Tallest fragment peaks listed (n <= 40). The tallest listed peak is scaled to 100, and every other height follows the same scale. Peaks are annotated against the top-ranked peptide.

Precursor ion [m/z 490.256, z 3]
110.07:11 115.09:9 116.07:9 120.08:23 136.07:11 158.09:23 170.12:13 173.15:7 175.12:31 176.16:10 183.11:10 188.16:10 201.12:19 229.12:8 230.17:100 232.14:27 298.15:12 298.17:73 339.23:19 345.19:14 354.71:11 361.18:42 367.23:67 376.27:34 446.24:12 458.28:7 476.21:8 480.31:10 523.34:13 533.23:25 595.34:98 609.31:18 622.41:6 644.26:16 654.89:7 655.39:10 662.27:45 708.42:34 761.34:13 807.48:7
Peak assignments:
175.12 → y1
232.14 → y2
361.18 → y3
476.21 → y4
533.23 → y5
662.27 → y6
761.34 → y7
367.23 → b1
480.31 → b2
595.34 → b3
298.17 → b3++
708.42 → b4
354.71 → b4++
807.48 → b5
158.09 → y1-NH3
644.26 → y6-H2O
339.23 → a1
201.12 → int(ID-CO)
229.12 → int(ID)
110.07 → H immonium
230.17 → whole tag
Match: (+229.16)-HIDLVEGDEGR - confident, 99%
Elemental formula: C59[13C]4H102N17[15N]O22
Calculated mass: 1467.7521 Da
Share of listed intensity explained: 75%
Backbone bonds with an ion: 10 of 10
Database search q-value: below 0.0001

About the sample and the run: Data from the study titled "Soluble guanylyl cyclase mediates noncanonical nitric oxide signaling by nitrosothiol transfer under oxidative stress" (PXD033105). Species in the dataset: Mus musculus and Rattus norvegicus. The study asks how soluble guanylyl cyclase (GC1) alpha subunit transfers nitrosothiols to other proteins (transnitrosation) under oxidative stress, including to oxidized thioredoxin 1 and RhoA. Cysteine S-nitrosation targets were identified by TMT-labelled quantitative proteomics with biotin-switch enrichment of modified peptides. Protein digestion was performed with trypsin. Which instrument? Q Exactive HF.